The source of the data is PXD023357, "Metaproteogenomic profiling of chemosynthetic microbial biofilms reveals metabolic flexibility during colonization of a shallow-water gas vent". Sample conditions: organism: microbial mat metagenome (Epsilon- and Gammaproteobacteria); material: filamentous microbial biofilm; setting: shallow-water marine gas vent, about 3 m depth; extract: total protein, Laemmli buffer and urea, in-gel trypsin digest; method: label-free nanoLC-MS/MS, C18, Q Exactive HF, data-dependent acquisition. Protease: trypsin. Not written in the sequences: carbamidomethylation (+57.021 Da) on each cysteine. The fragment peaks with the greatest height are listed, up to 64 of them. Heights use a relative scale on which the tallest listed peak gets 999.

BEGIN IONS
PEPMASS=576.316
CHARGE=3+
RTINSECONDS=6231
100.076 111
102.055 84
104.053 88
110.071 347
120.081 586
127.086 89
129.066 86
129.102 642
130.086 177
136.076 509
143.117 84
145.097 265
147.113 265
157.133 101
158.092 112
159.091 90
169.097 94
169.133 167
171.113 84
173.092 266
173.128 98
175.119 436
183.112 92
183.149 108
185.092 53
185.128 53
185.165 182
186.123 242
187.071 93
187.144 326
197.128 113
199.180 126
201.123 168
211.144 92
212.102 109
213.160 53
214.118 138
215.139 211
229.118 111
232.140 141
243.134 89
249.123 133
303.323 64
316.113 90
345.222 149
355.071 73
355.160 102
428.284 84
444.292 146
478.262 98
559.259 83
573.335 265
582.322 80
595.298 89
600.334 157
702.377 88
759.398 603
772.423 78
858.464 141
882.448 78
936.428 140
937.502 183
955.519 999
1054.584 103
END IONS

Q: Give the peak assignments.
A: 175.119 is y_1 +R; 232.140 is y_2 +G; 345.222 is y_3 +L; 444.292 is y_4 +V; 573.335 is y_5 +E; 702.377 is y_6 +E; 759.398 is y_7 +G; 858.464 is y_8 +V; 955.519 is y_9 +P; 478.262 is y_9(2+); 1054.584 is y_10 +V; 173.092 is b_2 +AT; 772.423 is b_8; 158.092 is y_1-NH3; 937.502 is y_9-H2O; 212.102 is b_3-H2O; 145.097 is a_2; 316.113 is int(GEE); 428.284 is int(SIKV); 102.055 is imm E

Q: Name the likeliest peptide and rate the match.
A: {"ATGDSIKVPVGEEVLGR": 0.99}